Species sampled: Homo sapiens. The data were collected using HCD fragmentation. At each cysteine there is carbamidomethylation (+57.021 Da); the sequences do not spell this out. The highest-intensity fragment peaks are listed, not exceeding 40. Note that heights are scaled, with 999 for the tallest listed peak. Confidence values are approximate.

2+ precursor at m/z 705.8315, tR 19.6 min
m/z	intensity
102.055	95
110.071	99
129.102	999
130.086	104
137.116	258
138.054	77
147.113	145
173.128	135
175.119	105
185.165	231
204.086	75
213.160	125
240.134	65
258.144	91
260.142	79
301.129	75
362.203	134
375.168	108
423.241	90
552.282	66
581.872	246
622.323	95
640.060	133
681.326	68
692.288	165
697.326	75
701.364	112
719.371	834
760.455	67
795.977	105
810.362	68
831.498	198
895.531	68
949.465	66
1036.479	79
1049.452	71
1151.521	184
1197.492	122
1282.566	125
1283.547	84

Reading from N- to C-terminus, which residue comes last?
Lysine, K.

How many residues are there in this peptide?
Its length is 12 residues.

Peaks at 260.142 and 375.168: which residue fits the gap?
Subtraction gives 115.026, which matches the residue mass of aspartate (D) (115.027).

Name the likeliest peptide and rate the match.
KMDSTEPPYSQK - 99%

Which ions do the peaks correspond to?
102.06 = E immonium; 129.10 = y1-H2O; 130.09 = y1-NH3; 147.11 = y1; 258.14 = y2-NH3; 260.14 = b2; 362.20 = y3; 375.17 = b3; 622.32 = y5; 692.29 = b6; 697.33 = precursor-NH3(2+); 701.36 = y6-H2O; 719.37 = y6; 949.47 = y8; 1036.48 = y9; 1049.45 = b9; 1151.52 = y10; 1282.57 = y11

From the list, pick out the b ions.
b2, b3, b6 and b9.